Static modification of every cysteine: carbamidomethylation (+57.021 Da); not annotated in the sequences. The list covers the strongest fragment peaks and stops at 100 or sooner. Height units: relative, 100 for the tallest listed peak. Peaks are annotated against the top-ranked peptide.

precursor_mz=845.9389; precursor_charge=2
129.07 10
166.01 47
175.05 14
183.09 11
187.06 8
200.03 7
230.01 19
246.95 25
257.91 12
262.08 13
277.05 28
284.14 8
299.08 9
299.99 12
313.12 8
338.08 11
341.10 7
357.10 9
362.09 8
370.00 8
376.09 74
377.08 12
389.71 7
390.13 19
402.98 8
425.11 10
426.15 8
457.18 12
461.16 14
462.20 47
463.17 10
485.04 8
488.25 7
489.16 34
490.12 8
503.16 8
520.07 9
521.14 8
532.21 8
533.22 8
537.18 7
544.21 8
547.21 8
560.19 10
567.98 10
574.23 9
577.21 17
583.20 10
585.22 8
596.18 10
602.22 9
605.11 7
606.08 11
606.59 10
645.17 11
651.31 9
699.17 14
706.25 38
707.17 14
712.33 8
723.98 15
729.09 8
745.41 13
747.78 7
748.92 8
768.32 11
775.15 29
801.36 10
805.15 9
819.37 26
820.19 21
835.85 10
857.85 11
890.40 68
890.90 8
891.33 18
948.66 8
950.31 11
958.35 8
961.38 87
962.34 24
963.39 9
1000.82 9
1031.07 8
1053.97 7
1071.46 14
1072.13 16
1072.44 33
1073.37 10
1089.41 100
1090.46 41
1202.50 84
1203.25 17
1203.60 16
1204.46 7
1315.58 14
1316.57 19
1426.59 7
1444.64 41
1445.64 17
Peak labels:
- 175.05: y1
- 246.95: b2
- 262.08: y2
- 376.09: b3
- 377.08: b3 13C
- 461.16: a4
- 462.20: y4
- 463.17: y4 13C
- 489.16: b4
- 490.12: b4 13C
- 560.19: y5-NH3
- 574.23: a5
- 577.21: y5
- 585.22: b5-NH3
- 602.22: b5
- 706.25: y6
- 707.17: y6 13C
- 712.33: b6-H2O
- 801.36: b7
- 819.37: y7
- 890.40: y8
- 961.38: y9
- 962.34: y9 13C
- 1071.46: y10-H2O
- 1072.44: y10-NH3
- 1073.37: y10-NH3 13C
- 1089.41: y10
- 1090.46: y10 13C
- 1202.50: y11
- 1315.58: y12
- 1426.59: y13-H2O
- 1444.64: y13
- 1445.64: y13 13C
ID: VM(ox)ELLQAAIEDTVSR
Match confidence: near certain, 99%
PTMs: oxidation on M2
Calculated monoisotopic mass: 1689.8607 Da
Matched intensity: 55%
Backbone bonds with an ion: 12 of 14
Protein match: Carbohydrate-selective porin OprB (Tery_1234, Q116J0)
Location: 173-187

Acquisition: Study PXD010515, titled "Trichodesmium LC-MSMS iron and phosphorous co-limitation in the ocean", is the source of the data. The sample was taken from Trichodesmium erythraeum IMS101. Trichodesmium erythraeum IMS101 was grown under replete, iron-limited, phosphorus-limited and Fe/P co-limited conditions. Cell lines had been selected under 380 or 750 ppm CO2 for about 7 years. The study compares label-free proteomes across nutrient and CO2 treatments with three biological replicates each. The sample: strain: IMS101. Digestion protease: trypsin. Instrument = Orbitrap Fusion. Fragment masses are of low resolution, good to about 0.5 m/z.